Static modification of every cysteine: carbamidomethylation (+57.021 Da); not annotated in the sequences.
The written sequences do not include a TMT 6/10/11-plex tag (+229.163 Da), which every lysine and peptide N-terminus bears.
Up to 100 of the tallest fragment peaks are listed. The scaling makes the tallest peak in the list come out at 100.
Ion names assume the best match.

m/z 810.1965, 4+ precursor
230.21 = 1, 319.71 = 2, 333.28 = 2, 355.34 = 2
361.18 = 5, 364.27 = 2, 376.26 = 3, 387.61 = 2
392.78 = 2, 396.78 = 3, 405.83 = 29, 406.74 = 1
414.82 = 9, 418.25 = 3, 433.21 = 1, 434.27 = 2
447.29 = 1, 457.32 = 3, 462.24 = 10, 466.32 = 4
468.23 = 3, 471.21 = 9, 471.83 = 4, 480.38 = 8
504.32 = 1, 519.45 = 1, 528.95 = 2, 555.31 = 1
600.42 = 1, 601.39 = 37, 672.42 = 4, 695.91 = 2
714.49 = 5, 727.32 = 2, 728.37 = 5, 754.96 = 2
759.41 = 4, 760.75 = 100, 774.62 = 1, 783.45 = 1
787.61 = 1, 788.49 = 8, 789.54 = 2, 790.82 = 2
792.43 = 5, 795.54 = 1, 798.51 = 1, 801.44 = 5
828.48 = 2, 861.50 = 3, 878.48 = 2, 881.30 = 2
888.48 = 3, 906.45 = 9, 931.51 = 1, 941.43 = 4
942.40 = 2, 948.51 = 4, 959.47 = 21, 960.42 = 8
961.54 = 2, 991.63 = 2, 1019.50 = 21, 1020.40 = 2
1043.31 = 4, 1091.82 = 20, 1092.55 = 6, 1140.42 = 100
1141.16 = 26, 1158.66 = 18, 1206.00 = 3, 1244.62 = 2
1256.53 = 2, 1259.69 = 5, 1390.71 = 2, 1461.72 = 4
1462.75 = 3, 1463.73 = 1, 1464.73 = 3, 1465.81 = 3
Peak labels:
1043.31 y19(2+)
1140.42 y21(2+)
760.75 y21(3+)
1206.00 y22(2+)
468.23 b2
364.27 b5(2+)
828.48 b6
414.82 b6(2+)
959.47 b7
480.38 b7(2+)
457.32 y4-NH3
405.83 b6-H2O(2+)
941.43 b7-H2O
471.21 b7-H2O(2+)
1091.82 y20(2+) or b19-H2O(2+)
942.40 b7-H2O+i
960.42 b7+i
Top candidate: THSTATMPPPINPILASLQHNSILTPTR [highly likely, 90%]
Chemical formula: C140[13C]4H238N39[15N]O42S; Calculated monoisotopic mass: 3236.7543 Da; Error: +0.8 ppm; Intensity explained: 55%; From protein: Ubiquitin-associated protein 1 (UBAP1, Q9NZ09); Organism: Homo sapiens; Observed mass: 3236.757 Da; Residues whose order the peaks leave open: T1-H2, S3-A5, P10-R28

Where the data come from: Sampled organism(s): Homo sapiens. Experimental condition: run type: fraction series; strain: Jurkat; material: cells; health: T-cell acute lymphoblastic leukemia cell line; time: 4 hours; tmt channels: vehicle (DMSO) x3, ALV1 1 µM, ALV2 1 µM; fraction: 6. Peptides were generated by digestion with trypsin. Instrument and fragmentation method: Orbitrap Fusion Lumos, CID. MS2 resolution: low (0.5 m/z tolerance).